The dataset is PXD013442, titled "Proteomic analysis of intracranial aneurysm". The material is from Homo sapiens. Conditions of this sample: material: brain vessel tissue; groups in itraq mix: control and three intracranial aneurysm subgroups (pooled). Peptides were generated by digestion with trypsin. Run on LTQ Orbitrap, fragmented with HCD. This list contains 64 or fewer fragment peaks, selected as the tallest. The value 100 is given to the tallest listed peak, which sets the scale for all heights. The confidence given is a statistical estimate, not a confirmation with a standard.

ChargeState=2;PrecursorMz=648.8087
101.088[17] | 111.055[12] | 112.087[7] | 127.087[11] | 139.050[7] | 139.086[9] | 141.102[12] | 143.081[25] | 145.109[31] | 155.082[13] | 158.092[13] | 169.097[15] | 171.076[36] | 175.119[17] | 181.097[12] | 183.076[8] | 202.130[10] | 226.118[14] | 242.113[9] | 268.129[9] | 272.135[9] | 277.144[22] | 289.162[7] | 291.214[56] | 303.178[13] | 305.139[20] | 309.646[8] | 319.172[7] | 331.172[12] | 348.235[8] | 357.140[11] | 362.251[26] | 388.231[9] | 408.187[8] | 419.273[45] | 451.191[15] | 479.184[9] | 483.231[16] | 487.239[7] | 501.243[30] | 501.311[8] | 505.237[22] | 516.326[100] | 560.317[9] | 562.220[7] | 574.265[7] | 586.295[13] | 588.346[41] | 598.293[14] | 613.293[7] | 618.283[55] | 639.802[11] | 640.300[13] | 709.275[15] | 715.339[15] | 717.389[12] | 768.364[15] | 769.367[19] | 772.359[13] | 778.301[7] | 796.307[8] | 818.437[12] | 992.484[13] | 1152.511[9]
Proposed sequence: (itraq4)-C(cam)C(pam)TESLVNR [good, 90%]
Modifications: an iTRAQ 4-plex tag on the N-terminus, carbamidomethylation on C1 and propionamide on C2
Elemental formula: C48[13C]3H89N16[15N]O18S2
Mass error: -4.3 ppm
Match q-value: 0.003
Neutral mass: 1295.603 Da
Stretches of unproven order: none
Peaks accounted for: R-NH3 immonium at 112.087; cleaved tag at 145.109; y1-NH3 at 158.092; y1 at 175.119; y2-NH3 at 272.135; a1 at 277.144; y2 at 289.162; b1 at 305.139; y3 at 388.231; a2 at 451.191; b2 at 479.184; y4 at 501.311; b3-H2O at 562.220; y5 at 588.346; precursor-H2O++ at 639.802; precursor-NH3++ at 640.300; b4 at 709.275; y6 at 717.389; b5-H2O at 778.301; b5 at 796.307; y7 at 818.437; y8 at 992.484